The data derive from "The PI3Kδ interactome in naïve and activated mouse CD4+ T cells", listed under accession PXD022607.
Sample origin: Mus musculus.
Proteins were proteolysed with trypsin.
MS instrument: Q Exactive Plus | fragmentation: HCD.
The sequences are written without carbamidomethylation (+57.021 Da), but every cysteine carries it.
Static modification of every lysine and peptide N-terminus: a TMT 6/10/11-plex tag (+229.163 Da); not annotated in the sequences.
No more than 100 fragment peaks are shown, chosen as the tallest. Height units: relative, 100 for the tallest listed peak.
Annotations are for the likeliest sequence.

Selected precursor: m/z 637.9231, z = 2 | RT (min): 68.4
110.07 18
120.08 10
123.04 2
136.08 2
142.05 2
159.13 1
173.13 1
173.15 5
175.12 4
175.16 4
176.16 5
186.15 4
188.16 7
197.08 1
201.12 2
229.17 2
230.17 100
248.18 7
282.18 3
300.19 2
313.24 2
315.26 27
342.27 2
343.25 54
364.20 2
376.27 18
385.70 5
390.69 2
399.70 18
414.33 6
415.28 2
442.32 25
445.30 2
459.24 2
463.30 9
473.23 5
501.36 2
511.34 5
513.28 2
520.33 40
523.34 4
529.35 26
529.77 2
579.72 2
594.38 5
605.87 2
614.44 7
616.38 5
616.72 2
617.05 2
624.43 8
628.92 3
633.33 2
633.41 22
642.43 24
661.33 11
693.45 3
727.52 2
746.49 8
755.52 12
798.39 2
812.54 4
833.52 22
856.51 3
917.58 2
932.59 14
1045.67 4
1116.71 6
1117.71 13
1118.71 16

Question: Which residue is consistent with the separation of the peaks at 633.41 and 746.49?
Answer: Taking the difference yields 113.08, in agreement with leucine or isoleucine (L/I), residue mass 113.08.

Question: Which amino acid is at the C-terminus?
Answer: Lysine (K)

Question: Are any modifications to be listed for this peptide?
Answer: No modifications to list.

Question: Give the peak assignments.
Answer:
* 376.27 = y1
* 463.30 = y2
* 520.33 = y3
* 633.41 = y4
* 746.49 = y5
* 833.52 = y6
* 932.59 = y7
* 343.25 = b1
* 442.32 = b2
* 529.35 = b3
* 642.43 = b4
* 755.52 = b5
* 812.54 = b6
* 445.30 = y2-H2O
* 616.38 = y4-NH3
* 511.34 = b3-H2O
* 624.43 = b4-H2O
* 315.26 = a1
* 414.33 = a2
* 501.36 = a3
* 614.44 = a4
* 727.52 = a5
* 628.92 = p-H2O++
* 173.13 = int SL-CO
* 201.12 = int SL
* 282.18 = int VSL-H2O
* 300.19 = int VSL
* 230.17 = cleaved tag

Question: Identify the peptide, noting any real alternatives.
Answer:
1) LVSLIGSK (prob. 99%)

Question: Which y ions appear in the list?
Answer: y1, y2, y3, y4, y5, y6 and y7.

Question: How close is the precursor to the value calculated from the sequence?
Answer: Theoretical m/z 637.9260; mass error -4.6 ppm.